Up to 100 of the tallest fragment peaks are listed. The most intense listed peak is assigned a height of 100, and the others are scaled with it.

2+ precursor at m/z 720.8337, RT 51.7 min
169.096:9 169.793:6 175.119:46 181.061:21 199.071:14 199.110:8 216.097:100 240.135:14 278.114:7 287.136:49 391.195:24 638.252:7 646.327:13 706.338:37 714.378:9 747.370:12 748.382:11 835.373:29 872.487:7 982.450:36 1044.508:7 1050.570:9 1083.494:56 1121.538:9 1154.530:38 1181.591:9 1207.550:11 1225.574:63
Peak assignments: y1 +R (175.119) | y3 +TD (391.195) | y6 +SLD (706.338) | y7 +E (835.373) | y8 +F (982.450) | y9 +T (1083.494) | y10 +A (1154.530) | y11 +A (1225.574) | b2 +SQ (216.097) | b3 +A (287.136) | y11-18 (1207.550) | b2-17 (199.071)
Proposed peptides:
- SQAATFESLDTDR - 0.99
PTMs: none
Formula: C59H93N17O25
Monoisotopic mass: 1439.6529 Da
Intensity explained: 76%
Bond coverage: 8 of 12
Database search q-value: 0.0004
Protein's organism: Cupriavidus metallidurans
Neutral mass: 1439.653 Da
Order not fixed by the main ion series: S1-Q2, S8-D10, T11-D12

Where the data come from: The sample was prepared from Cupriavidus metallidurans CH34. Recorded for this sample: medium: Tris-buffered mineral salt medium with sodium gluconate. The enzyme used for digestion was trypsin. Spectra from Orbitrap Exploris 480, fragmentation method HCD.